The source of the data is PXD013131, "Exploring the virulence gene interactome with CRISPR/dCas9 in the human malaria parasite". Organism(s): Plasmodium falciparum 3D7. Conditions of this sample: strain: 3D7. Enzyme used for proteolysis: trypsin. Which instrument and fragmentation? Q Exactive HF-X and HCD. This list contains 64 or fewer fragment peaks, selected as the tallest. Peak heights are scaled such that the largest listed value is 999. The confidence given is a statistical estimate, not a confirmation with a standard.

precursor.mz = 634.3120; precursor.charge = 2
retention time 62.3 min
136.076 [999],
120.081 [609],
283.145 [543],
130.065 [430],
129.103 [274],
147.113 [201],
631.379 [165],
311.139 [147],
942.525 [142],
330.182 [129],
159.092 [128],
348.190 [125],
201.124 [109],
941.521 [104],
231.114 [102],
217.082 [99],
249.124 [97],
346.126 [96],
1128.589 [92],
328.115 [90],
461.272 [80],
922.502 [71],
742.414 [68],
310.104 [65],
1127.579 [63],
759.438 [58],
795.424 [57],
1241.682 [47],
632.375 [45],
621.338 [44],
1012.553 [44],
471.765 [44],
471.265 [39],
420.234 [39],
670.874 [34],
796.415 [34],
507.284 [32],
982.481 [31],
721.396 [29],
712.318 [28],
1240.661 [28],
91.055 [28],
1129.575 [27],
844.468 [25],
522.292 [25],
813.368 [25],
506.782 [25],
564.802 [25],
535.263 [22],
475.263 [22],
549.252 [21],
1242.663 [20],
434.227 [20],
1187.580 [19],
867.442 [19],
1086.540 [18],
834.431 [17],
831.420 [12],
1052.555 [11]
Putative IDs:
1. (+42.01)-SSEYQGLLNSK [99%]
Modifications: acetylation on the N-terminus; Chemical formula: C54H86N14O21; Calculated monoisotopic mass: 1266.6092 Da; Matched intensity: 41%; Bond coverage: 7 of 10; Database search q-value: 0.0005; Protein: COPI associated protein (PF3D7_1409400, Q8IM01); Position in protein: 2-12; Measured neutral mass: 1266.609 Da; Residues whose order the peaks leave open: S1-S2, G6-L7, N9-S10
Ions assigned: 136.076 -> immonium Y, 129.103 -> y1-H2O, 147.113 -> y1, 631.379 -> y6, 330.182 -> y3-H2O, 348.190 -> y3, 217.082 -> b2, 346.126 -> b3, 328.115 -> b3-H2O, 461.272 -> y4, 922.502 -> y8, 742.414 -> y7-NH3, 759.438 -> y7
Apparently also in the isolation window: YFFTVIDAPGHKDFIK (3+, m/z 633.33): 311.139 -> b2, 522.292 -> y4, 844.468 -> y7, 941.521 -> y8, 1012.553 -> y9